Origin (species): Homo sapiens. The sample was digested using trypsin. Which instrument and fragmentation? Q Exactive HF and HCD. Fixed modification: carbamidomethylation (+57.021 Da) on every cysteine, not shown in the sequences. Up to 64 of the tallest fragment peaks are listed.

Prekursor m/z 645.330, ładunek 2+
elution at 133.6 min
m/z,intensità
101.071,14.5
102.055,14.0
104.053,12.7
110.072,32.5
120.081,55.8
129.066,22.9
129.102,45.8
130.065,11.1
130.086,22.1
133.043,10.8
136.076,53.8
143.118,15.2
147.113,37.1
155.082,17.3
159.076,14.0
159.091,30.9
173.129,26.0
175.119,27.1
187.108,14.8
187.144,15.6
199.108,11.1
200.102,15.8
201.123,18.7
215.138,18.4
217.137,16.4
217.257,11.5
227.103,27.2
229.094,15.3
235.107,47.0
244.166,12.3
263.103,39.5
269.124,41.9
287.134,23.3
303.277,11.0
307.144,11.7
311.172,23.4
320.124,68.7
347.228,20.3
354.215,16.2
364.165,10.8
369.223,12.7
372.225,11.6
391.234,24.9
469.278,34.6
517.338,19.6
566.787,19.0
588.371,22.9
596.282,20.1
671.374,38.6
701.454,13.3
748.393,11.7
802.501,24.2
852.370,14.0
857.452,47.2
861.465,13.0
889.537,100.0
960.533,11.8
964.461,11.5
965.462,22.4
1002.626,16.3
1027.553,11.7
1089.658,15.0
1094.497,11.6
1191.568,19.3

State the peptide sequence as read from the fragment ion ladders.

Converting the precursor at m/z 645.330 (2+) to neutral mass gives 1288.645 Da.

The y series goes from the C-terminus, and its starting value is water plus a proton (19.018):
y1 147.113: +128.095 = K
y2 244.166: +97.053 = P
y 372.225: +128.059 = a gap that could be Q, or A + G
y 469.278: +97.053 = P
y 671.374: +202.096 = a gap that could be A + M, or T + T
y 857.452: +186.078 = W
y 1027.553: +170.101 = a gap that could be A + V, or G + L/I
Subtracting the last y ion from MH+: 262.10 = a gap that could be D + F, or M + M

The b ladder begins at 1.007 (a proton) and is read from the N-terminus:
b2 263.103: +262.096 = a gap that could be D + F, or M + M
b3 320.124: +57.021 = G

b 320.124 plus y 857.452 differs from the neutral mass plus two protons by 113.08 = L/I

Partial sequence: <262.096>GLW<202.096>P<128.059>PK. L stands for leucine or isoleucine, which have the same mass.

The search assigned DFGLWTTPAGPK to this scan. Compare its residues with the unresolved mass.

DF weighs 262.095, for the gap of 262.096.
TT weighs 202.095, for the gap of 202.096.
AG weighs 128.059, for the gap of 128.059.
Its calculated mass is 1288.645 Da, and the precursor gives 1288.645.

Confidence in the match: very strong, 99%
Peak labels: 320.124 [b_3], 120.081 [immonium F], 857.452 [y_8], 235.107 [a_2], 129.102 [y_1-H2O], 263.103 [b_2], 671.374 [y_7], 147.113 [y_1], 469.278 [y_5], 159.091 [immonium W], 130.086 [y_1-NH3], 354.215 [y_4-H2O], 244.166 [y_2], 1027.553 [y_10], 372.225 [y_4]
Likely also present: AGASISTLAGLSLK [z=2] - 129.066 [b_2], 200.102 [b_3], 287.134 [b_4], 347.228 [y_3], 517.338 [y_5], 588.371 [y_6], 701.454 [y_7], 802.501 [y_8], 889.537 [y_9], 1002.626 [y_10], 1089.658 [y_11]